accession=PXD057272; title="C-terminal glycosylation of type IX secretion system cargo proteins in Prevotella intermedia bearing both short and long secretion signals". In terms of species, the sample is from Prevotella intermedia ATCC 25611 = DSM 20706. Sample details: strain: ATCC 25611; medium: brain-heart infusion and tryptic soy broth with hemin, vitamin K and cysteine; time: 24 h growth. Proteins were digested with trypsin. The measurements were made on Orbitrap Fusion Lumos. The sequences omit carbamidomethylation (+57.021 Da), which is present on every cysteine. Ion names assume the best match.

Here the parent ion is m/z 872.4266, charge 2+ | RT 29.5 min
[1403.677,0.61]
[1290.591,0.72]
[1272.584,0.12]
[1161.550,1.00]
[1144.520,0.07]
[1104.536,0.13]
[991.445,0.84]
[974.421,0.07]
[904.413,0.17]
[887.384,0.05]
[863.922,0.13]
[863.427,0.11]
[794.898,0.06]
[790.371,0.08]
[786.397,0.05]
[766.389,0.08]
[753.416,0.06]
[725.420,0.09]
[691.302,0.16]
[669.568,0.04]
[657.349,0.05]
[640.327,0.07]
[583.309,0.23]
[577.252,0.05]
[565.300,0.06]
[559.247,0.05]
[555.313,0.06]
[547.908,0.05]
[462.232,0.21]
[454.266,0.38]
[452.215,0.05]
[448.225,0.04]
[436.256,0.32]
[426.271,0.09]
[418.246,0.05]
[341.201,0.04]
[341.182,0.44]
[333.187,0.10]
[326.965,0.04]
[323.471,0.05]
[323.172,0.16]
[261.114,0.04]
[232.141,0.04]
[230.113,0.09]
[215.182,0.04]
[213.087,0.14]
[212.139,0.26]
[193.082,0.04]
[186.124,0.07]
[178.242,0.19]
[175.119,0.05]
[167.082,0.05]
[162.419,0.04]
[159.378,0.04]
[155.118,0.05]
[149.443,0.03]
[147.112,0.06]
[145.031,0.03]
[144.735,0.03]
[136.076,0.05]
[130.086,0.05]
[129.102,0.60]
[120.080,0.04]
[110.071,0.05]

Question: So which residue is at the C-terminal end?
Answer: R (arginine).

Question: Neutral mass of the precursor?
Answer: The value is 1742.839 Da, the product of (m/z − 1.00728) and 2.

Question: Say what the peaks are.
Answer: [(1161.550, "y11"), (991.445, "y9"), (1290.591, "y12"), (1403.677, "y13"), (341.182, "b3"), (454.266, "b4"), (436.256, "b4-H2O"), (583.309, "b5"), (462.232, "y4"), (904.413, "y8"), (323.172, "b3-H2O"), (691.302, "y6"), (213.087, "b2"), (863.922, "precursor-NH3^2"), (1104.536, "y10"), (1272.584, "y12-H2O"), (863.427, "precursor-H2O^2"), (333.187, "y3"), (426.271, "a4"), (725.420, "a7"), (790.371, "y7"), (766.389, "y14^2"), (186.124, "internal GK"), (640.327, "b6"), (1144.520, "y11-NH3"), (974.421, "y9-NH3"), (794.898, "y15^2"), (555.313, "a5"), (753.416, "b7"), (565.300, "b5-H2O"), (887.384, "y8-NH3"), (175.119, "y1"), (559.247, "y5-H2O"), (577.252, "y5"), (232.141, "y2")]

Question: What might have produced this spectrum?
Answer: [Delta:H(2)C(2)]-EGKLEGISNVNDETGR
Certainty: 90%
Competing matches: none in contention